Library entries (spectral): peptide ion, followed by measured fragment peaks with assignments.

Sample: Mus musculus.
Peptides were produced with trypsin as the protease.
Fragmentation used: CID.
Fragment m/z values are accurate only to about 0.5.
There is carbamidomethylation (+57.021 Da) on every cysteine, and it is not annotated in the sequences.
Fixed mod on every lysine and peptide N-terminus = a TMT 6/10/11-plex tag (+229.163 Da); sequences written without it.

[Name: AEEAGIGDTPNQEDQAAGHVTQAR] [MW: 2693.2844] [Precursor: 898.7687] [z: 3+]
{475.3, 17} y4,{510.6, 6},{511.3, 33},{519.8, 25} y10++,{574.3, 19} y5,{577.2, 15} y11++,
{577.9, 4},{630.1, 7} b4,{687.5, 7} b5,{696.9, 6} y13-H2O++,{706.7, 8},{711.3, 5} y6,
{762.6, 6},{768.3, 23} y7,{769.3, 5} y7 isotope,{771.4, 8} b13++,{799.2, 14},{800.3, 28} b6,
{802.4, 8} y15-H2O++,{811.4, 47} y15++,{839.5, 23} y8,{849.2, 5},{853.0, 11} y16-H2O++,{854.3, 5},
{857.4, 6} b7,{859.5, 9},{861.9, 50} y16++,{863.6, 100},{864.8, 6},{876.7, 7},
{879.8, 5},{881.0, 5},{882.0, 8},{883.9, 15} b15-H2O++,{887.2, 6},{889.8, 12},
{892.8, 6},{910.4, 18} y9,{919.4, 8},{928.5, 6} b16++,{947.9, 10} y18++,{972.3, 45} b8,
{973.3, 6} b8 isotope,{1038.3, 6},{1045.4, 5} a9,{1046.9, 4},{1055.4, 6} b9-H2O,{1060.9, 10} b19++,
{1068.7, 4} y21++,{1073.2, 24} b9,{1074.0, 22},{1110.6, 23} b20++,{1151.8, 5},{1153.6, 22} y11,
{1224.9, 6},{1225.8, 5},{1260.7, 8} b23++,{1282.5, 7} y12,{1412.6, 6} b12,{1524.5, 4},
{1541.7, 9} b13,{1639.7, 5} b14-NH3,{1656.5, 18} b14,{1657.5, 10} b14 isotope
$$$$
Confidence: 99%

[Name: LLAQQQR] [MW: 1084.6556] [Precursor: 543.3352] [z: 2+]
{175.0, 11} y1,{230.1, 29},{286.0, 6} y2-NH3,{315.2, 13} a1,{328.2, 8},{343.2, 42} b1,
{376.1, 5},{392.1, 5},{413.3, 12},{414.3, 6},{428.3, 7} a2,{447.5, 8},
{454.6, 6},{456.2, 43} b2,{457.0, 7} b2 isotope,{473.0, 8},{480.5, 15},{490.1, 23},
{491.0, 13},{492.0, 9},{499.1, 6} a3,{502.2, 10},{508.2, 27},{509.1, 9},
{511.4, 97},{512.6, 9},{513.8, 8},{516.4, 6},{517.0, 25},{518.5, 11},
{521.1, 6},{522.1, 59},{526.0, 12},{527.3, 55} b3,{528.3, 17} b3 isotope,{529.1, 24},
{532.3, 8},{534.4, 100} prec-H2O++,{535.3, 10},{537.1, 34},{538.0, 16},{559.2, 12} y4,
{577.9, 7},{595.3, 12},{630.0, 41} y5,{655.3, 54} b4,{667.1, 6},{670.8, 33},
{672.1, 6},{719.2, 15},{720.2, 52},{728.4, 19},{743.2, 70} y6,{744.1, 14} y6 isotope,
{783.2, 34} b5,{856.2, 20},{857.2, 6},{883.1, 6},{911.4, 40} b6,{927.2, 22},
{928.2, 44},{929.3, 20},{930.2, 30},{931.1, 32}
$$$$
Confidence: 98%

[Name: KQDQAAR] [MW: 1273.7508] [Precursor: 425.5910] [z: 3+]
{131.2, 2},{158.0, 4} y1-NH3,{175.1, 10} y1,{229.2, 1},{230.2, 4},{280.2, 6},
{294.3, 6} b1++,{295.2, 1},{317.1, 2},{335.6, 1},{344.3, 4},{349.6, 1},
{350.5, 1},{358.3, 5} b2++,{359.9, 1},{367.2, 8},{377.2, 1},{379.8, 4},
{384.2, 5},{390.3, 24},{393.4, 15},{395.2, 8},{397.2, 1},{398.9, 1},
{400.0, 1},{402.8, 2},{403.8, 2},{404.8, 1},{405.8, 2},{407.2, 2},
{408.0, 3},{409.2, 2},{410.4, 3},{411.4, 3},{414.2, 2},{415.0, 3},
{415.9, 100} b3++,{419.8, 23} prec-H2O+++,{428.2, 2},{445.2, 32} y4,{446.1, 4} y4 isotope,{473.3, 2},
{479.8, 15} b4++,{493.1, 1},{501.5, 7},{506.3, 2},{514.3, 1},{515.3, 34} b5++,
{523.3, 6},{536.9, 8},{541.7, 1},{542.4, 2},{550.0, 3},{550.9, 62} b6++,
{559.1, 44},{560.3, 86} y5,{574.3, 2},{630.0, 1},{672.2, 1},{673.2, 1},
{674.1, 2},{675.2, 2},{676.2, 1},{688.1, 3}
$$$$
Confidence: 99%

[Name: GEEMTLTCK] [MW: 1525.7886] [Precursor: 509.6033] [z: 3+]
{268.8, 3},{286.0, 2},{294.2, 23},{319.1, 7},{342.4, 1},{351.2, 10},
{375.4, 3},{376.2, 11} y1,{377.2, 1} y1 isotope,{389.2, 2},{405.1, 2},{406.1, 1},
{413.8, 13},{435.9, 1},{436.7, 12} b6-H2O++,{437.9, 1},{442.0, 2},{445.8, 5} b6++,
{456.7, 3},{459.0, 1},{462.1, 3},{470.1, 2},{470.8, 17},{472.9, 3},
{474.3, 40},{479.4, 2},{483.0, 2},{484.7, 2},{487.2, 4},{488.4, 3},
{489.4, 6},{490.3, 3},{491.4, 1},{492.3, 2},{493.4, 1},{494.5, 5},
{495.2, 7},{496.3, 22} b7++,{498.2, 13},{500.7, 8},{502.7, 2},{503.7, 100} prec-H2O+++,
{505.0, 2},{536.2, 9} y2,{542.3, 2},{567.3, 7},{575.3, 3},{576.1, 4},
{583.2, 2},{587.2, 15},{588.2, 3},{621.3, 3},{637.2, 7} y3,{638.3, 1} y3 isotope,
{655.2, 6},{656.5, 1},{658.8, 1},{672.2, 1},{701.2, 6},{773.2, 1},
{777.1, 1},{826.3, 3},{890.3, 4} b6,{940.5, 10}
$$$$
Confidence: 98%

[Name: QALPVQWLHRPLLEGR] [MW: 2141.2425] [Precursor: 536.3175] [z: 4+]
{320.4, 22},{325.2, 9},{358.2, 6} b1,{362.7, 5},{369.9, 5},{376.2, 26},
{377.3, 7},{420.7, 11},{421.5, 12},{426.6, 7},{429.2, 30} b2,{430.4, 7},
{463.3, 51},{464.3, 15},{469.1, 13} y11+++,{474.2, 5} y4,{487.1, 13} b10+++,{489.4, 46} y8++,
{490.4, 6},{491.2, 11},{494.7, 10},{495.3, 10},{502.0, 5},{506.6, 5},
{514.2, 9} a3,{515.3, 6},{516.0, 15},{519.0, 7},{520.4, 11},{523.5, 24},
{524.3, 10},{525.4, 5},{526.7, 7},{527.4, 29},{528.8, 13},{530.4, 44},
{542.3, 61} b3,{543.2, 12} b3 isotope,{545.6, 19},{546.4, 22},{552.6, 5},{557.6, 13},
{558.8, 6},{563.8, 54},{572.8, 49},{592.0, 5},{616.1, 43},{616.9, 13},
{619.2, 7},{637.7, 24},{639.0, 100} y10++,{651.9, 6} b9++,{685.4, 7},{694.3, 8},
{702.8, 50} y11++,{703.5, 38},{738.4, 21} b5,{752.5, 11} y12++,{753.3, 6},{801.1, 56} y13++,
{801.9, 12},{841.2, 6},{866.3, 12} b6,{867.3, 5} b6 isotope
$$$$
Confidence: 99%